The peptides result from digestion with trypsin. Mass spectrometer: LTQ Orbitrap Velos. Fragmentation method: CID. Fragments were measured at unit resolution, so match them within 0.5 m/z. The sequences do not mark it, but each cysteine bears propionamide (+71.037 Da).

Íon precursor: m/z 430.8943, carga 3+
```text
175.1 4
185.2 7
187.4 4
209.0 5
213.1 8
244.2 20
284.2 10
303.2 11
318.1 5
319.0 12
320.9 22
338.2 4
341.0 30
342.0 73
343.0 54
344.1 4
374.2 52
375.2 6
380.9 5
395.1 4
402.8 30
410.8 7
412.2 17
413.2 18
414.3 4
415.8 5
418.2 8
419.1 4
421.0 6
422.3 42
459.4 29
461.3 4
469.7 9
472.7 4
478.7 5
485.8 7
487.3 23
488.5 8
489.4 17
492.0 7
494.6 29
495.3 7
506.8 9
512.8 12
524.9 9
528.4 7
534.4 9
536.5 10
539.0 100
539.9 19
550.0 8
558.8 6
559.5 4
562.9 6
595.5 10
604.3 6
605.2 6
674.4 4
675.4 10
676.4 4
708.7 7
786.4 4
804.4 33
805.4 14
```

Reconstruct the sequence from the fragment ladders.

Precursor m/z 430.8943, charge 3+, neutral mass 1289.661 Da.

y ladder (C-terminus first), start = water + proton (19.018):
y1 175.1: +156.1 = R
y2 303.2: +128.1 = K/Q
y3 374.2: +71.0 = A
y4 487.3: +113.1 = L/I
The whole peptide (MH+) lies 803.4 above the last y ion, matching a gap, left open

b series, reading in from the N-terminus, initial value a proton (1.007):
b? 489.4: +488.4 = a gap, left open
b? 604.3: +114.9 = D
b? 675.4: +71.1 = A
b? 804.4: +129.0 = E

From these steps alone: {488.4}DAELA(K/Q)R. Each L may be isoleucine.

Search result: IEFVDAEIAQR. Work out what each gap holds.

The gap of 488.4 is IEFV, calculated 488.263.
The whole peptide comes to 1289.662 Da, against 1289.661 measured.

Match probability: 99%
Matched peaks:
y1	175.1
y4^2	244.2
y2	303.2
b6^2	338.2
y3	374.2
y3 isotope	375.2
b7^2	402.8
b8^2	459.4
y4	487.3
y4 isotope	488.5
b4	489.4
y9^2	524.9
b10^2	558.8
b5	604.3
b6	675.4
b6 isotope	676.4
b7-H2O	786.4
b7	804.4
b7 isotope	805.4